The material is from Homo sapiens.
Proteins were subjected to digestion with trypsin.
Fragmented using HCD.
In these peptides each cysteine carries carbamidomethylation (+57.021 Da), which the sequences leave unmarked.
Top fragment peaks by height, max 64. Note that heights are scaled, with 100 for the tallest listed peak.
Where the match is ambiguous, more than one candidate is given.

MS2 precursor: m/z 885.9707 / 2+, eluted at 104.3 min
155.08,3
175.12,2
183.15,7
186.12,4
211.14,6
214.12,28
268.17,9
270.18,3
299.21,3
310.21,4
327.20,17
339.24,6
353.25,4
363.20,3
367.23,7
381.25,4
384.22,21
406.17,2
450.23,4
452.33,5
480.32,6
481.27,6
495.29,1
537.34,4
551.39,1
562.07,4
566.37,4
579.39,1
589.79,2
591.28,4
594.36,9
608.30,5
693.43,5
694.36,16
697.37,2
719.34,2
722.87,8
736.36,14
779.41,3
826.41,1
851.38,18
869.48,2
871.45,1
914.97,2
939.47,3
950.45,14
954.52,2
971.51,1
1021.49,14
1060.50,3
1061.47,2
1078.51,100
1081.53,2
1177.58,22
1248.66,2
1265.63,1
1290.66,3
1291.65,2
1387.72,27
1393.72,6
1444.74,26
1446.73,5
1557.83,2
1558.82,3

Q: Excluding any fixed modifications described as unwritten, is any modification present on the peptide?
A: Yes: carbamylation on the N-terminus.

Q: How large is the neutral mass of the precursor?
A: Mass (neutral) 1769.927 Da, computed as (m/z − 1.00728) × 2.

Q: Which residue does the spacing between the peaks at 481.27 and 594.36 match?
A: The two peaks differ by 113.09; this matches leucine or isoleucine (L/I), residue mass 113.08.

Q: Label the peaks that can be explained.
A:
175.12  y_1 +R
363.20  y_3 +ST
450.23  y_4 +S
608.30  y_6 +GT
736.36  y_7 +Q
851.38  y_8 +D
950.45  y_9 +V
1021.49  y_10 +A
1078.51  y_11 +G
1177.58  y_12 +V
1290.66  y_13 +L
1387.72  y_14 +P
694.36  y_14 2+
1444.74  y_15 +G
722.87  y_15 2+
1557.83  y_16 +L
779.41  y_16 2+
214.12  b_2 +[Carbamyl]-AV
327.20  b_3 +L
384.22  b_4 +G
481.27  b_5 +P
594.36  b_6 +L
693.43  b_7 +V
719.34  y_7-NH3
1060.50  y_11-H2O
186.12  a_2
299.21  a_3
566.37  a_6
155.08  int(GP)
183.15  int(PL-CO)
211.14  int(PL)
268.17  int(LGP)
270.18  int(VLG)
310.21  int(PLV)
367.23  int(VLGP)
381.25  int(LGPL)
537.34  int(PLVGAV)

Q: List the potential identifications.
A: [Carbamyl]-AVLGPLVGAVDQGTSSTR
Certainty: near certain

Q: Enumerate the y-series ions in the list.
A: y1, y3, y4, y6, y7, y8, y9, y10, y11, y12, y13, y14, y15 and y16.

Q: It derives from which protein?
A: Glycerol kinase 3 (GK3, Q14409), residues 7 to 24 (not unique: other genes encoding it, 1).